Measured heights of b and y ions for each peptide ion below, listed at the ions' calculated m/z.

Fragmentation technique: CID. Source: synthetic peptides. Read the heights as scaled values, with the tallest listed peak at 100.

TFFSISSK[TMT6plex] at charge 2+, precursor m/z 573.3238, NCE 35
249.123 : 6% [b2]; 376.276 : 25% [y1]; 396.192 : 8% [b3]; 449.266 : 21% [y6²⁺];
463.308 : 25% [y2]; 483.224 : 7% [b4]; 522.800 : 1% [y7²⁺]; 550.340 : 100% [y3];
596.308 : 13% [b5]; 663.424 : 9% [y4]; 683.340 : 8% [b6]; 750.456 : 13% [y5];
770.372 : 4% [b7]; 897.524 : 10% [y6]

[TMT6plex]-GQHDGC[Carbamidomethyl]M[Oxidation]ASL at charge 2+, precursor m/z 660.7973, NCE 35
287.192 : 1% [b1]; 362.682 : 1% [b5²⁺]; 415.250 : 4% [b2]; 437.206 : 2% [y4];
442.698 : 8% [b6²⁺]; 516.215 : 47% [b7²⁺]; 517.705 : 2% [y9²⁺]; 552.309 : 100% [b3];
595.250 : 40% [b9²⁺]; 597.237 : 4% [y5]; 667.336 : 10% [b4]; 724.358 : 3% [b5];
769.286 : 2% [y7]; 884.388 : 6% [b6]; 906.344 : 2% [y8]

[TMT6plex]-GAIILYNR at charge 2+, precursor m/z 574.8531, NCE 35
175.119 : 11% [y1]; 287.192 : 10% [b1]; 289.162 : 3% [y2]; 358.229 : 23% [b2];
452.225 : 10% [y3]; 471.313 : 50% [b3]; 565.309 : 32% [y4]; 584.397 : 60% [b4];
678.393 : 25% [y5]; 697.481 : 100% [b5]; 791.477 : 19% [y6]; 860.544 : 36% [b6];
862.515 : 10% [y7]; 974.587 : 33% [b7]

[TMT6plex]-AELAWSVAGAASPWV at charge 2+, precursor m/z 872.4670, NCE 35
301.207 : 12% [b1]; 304.166 : 6% [y2]; 401.218 : 71% [y3]; 430.250 : 2% [b2];
488.250 : 46% [y4]; 543.334 : 12% [b3]; 559.287 : 25% [y5]; 614.371 : 17% [b4];
630.325 : 8% [y6]; 687.346 : 48% [y7]; 758.383 : 29% [y8]; 800.450 : 60% [b5];
857.452 : 44% [y9]; 887.482 : 33% [b6]; 944.484 : 8% [y10]; 986.551 : 23% [b7];
1057.588 : 29% [b8]; 1114.609 : 8% [b9]; 1130.563 : 4% [y11]; 1185.646 : 46% [b10];
1201.600 : 4% [y12]; 1256.684 : 92% [b11]; 1314.684 : 4% [y13]; 1343.716 : 100% [b12];
1440.768 : 2% [b13]; 1443.727 : 6% [y14]

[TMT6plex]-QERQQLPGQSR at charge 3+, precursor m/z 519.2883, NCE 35
175.119 : 8% [y1]; 262.151 : 2% [y2]; 272.646 : 9% [y5²⁺]; 322.190 : 25% [b3²⁺];
358.229 : 11% [b1]; 386.219 : 11% [b4²⁺]; 390.210 : 2% [y3]; 447.231 : 11% [y4];
450.248 : 41% [b5²⁺]; 457.246 : 1% [y8²⁺]; 487.271 : 26% [b2]; 506.790 : 29% [b6²⁺];
535.297 : 30% [y9²⁺]; 544.284 : 100% [y5]; 555.317 : 5% [b7²⁺]; 583.828 : 14% [b8²⁺];
599.818 : 9% [y10²⁺]; 643.372 : 4% [b3]; 647.857 : 48% [b9²⁺]; 657.368 : 16% [y6];
691.373 : 40% [b10²⁺]; 771.431 : 2% [b4]; 785.426 : 7% [y7]; 899.490 : 3% [b5];
913.485 : 9% [y8]; 1012.574 : 5% [b6]

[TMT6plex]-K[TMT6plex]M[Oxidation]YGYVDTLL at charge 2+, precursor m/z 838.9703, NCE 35
559.309 : 8% [b5²⁺]; 560.329 : 5% [y5]; 587.428 : 3% [b1]; 608.844 : 7% [b6²⁺];
666.357 : 86% [b7²⁺]; 723.392 : 100% [y6]; 734.464 : 3% [b2]; 780.414 : 99% [y7];
897.527 : 1% [b3]; 1117.612 : 3% [b5]; 1216.680 : 3% [b6]

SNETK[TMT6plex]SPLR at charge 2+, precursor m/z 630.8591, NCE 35
202.082 : 4% [b2]; 236.648 : 1% [y4²⁺]; 288.203 : 5% [y2]; 331.125 : 3% [b3];
385.256 : 15% [y3]; 395.219 : 3% [b5²⁺]; 415.276 : 14% [y5²⁺]; 432.173 : 6% [b4];
438.735 : 17% [b6²⁺]; 465.800 : 100% [y6²⁺]; 472.288 : 32% [y4]; 487.261 : 9% [b7²⁺];
530.322 : 36% [y7²⁺]; 543.803 : 21% [b8²⁺]; 587.343 : 72% [y8²⁺]; 789.430 : 40% [b5];
829.546 : 15% [y5]; 876.462 : 35% [b6]; 930.593 : 8% [y6]; 973.515 : 5% [b7];
1059.636 : 7% [y7]; 1086.599 : 44% [b8]

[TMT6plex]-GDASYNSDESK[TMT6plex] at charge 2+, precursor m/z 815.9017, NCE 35
287.192 : 2% [b1]; 376.276 : 15% [y1]; 397.708 : 5% [y5²⁺]; 402.219 : 72% [b2];
463.308 : 43% [y2]; 473.256 : 16% [b3]; 536.261 : 2% [y7²⁺]; 560.288 : 18% [b4];
579.777 : 1% [y8²⁺]; 592.350 : 88% [y3]; 615.296 : 3% [y9²⁺]; 672.809 : 2% [y10²⁺];
707.377 : 16% [y4]; 723.351 : 22% [b5]; 794.409 : 31% [y5]; 837.394 : 20% [b6];
908.452 : 20% [y6]; 924.426 : 8% [b7]; 1039.453 : 100% [b8]; 1071.516 : 22% [y7];
1158.548 : 27% [y8]; 1168.496 : 31% [b9]; 1229.585 : 50% [y9]; 1255.528 : 10% [b10];
1344.612 : 3% [y10]

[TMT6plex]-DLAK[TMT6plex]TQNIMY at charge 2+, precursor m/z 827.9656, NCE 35
345.197 : 24% [b1]; 458.281 : 7% [b2]; 494.316 : 3% [b5²⁺]; 529.318 : 4% [b3];
540.249 : 2% [y4]; 558.345 : 14% [b6²⁺]; 599.329 : 2% [y8²⁺]; 615.366 : 97% [b7²⁺];
655.871 : 2% [y9²⁺]; 668.307 : 2% [y5]; 671.908 : 79% [b8²⁺]; 737.429 : 100% [b9²⁺];
769.355 : 4% [y6]; 886.576 : 8% [b4]; 987.624 : 5% [b5]; 1115.682 : 4% [b6];
1126.613 : 5% [y7]; 1197.650 : 7% [y8]; 1229.725 : 3% [b7]; 1310.734 : 14% [y9];
1342.809 : 1% [b8]

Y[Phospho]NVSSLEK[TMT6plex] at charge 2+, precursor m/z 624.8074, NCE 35
358.080 : 29% [b2]; 376.276 : 70% [y1]; 396.737 : 1% [y5²⁺]; 446.271 : 7% [y6²⁺];
457.148 : 78% [b3]; 503.293 : 3% [y7²⁺]; 505.318 : 95% [y2]; 544.180 : 31% [b4];
618.402 : 26% [y3]; 631.212 : 2% [b5]; 705.434 : 52% [y4]; 744.296 : 36% [b6];
792.466 : 100% [y5]; 873.339 : 30% [b7]; 891.535 : 18% [y6]

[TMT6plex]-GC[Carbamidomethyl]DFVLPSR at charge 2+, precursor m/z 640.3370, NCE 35
287.192 : 2% [b1]; 359.204 : 12% [y3]; 359.716 : 2% [y6²⁺]; 447.222 : 5% [b2];
472.288 : 8% [y4]; 562.249 : 100% [b3]; 571.356 : 5% [y5]; 709.318 : 14% [b4];
718.425 : 94% [y6]; 808.386 : 31% [b5]; 833.452 : 4% [y7]; 921.470 : 47% [b6];
993.482 : 4% [y8]; 1105.555 : 8% [b8]

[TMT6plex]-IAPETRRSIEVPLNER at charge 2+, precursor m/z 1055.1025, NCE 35
414.291 : 1% [b2]; 628.341 : 4% [y5]; 640.387 : 5% [b4]; 691.901 : 4% [b10²⁺];
727.410 : 12% [y6]; 735.413 : 4% [y12²⁺]; 741.434 : 7% [b5]; 789.962 : 1% [b12²⁺];
846.504 : 1% [b13²⁺]; 848.460 : 3% [y14²⁺]; 856.452 : 7% [y7]; 883.979 : 3% [y15²⁺];
897.536 : 5% [b6]; 903.525 : 15% [b14²⁺]; 968.047 : 100% [b15²⁺]; 969.536 : 7% [y8];
1056.568 : 1% [y9]; 1212.670 : 1% [y10]; 1253.753 : 1% [b9]; 1382.795 : 7% [b10];
1469.818 : 3% [y12]; 1481.864 : 1% [b11]; 1578.917 : 3% [b12]; 1806.043 : 3% [b14];
1935.086 : 4% [b15]

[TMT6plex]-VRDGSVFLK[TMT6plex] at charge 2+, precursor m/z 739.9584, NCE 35
329.239 : 29% [b1]; 368.252 : 4% [y4²⁺]; 376.276 : 100% [y1]; 485.340 : 13% [b2];
489.360 : 36% [y2]; 495.782 : 4% [b7²⁺]; 552.324 : 9% [b8²⁺]; 575.843 : 7% [y8²⁺];
600.367 : 46% [b3]; 636.428 : 28% [y3]; 657.388 : 8% [b4]; 735.497 : 1% [y4];
744.420 : 5% [b5]; 822.529 : 4% [y5]; 843.489 : 8% [b6]; 879.550 : 72% [y6];
990.557 : 24% [b7]; 994.577 : 28% [y7]; 1103.641 : 36% [b8]; 1150.678 : 21% [y8]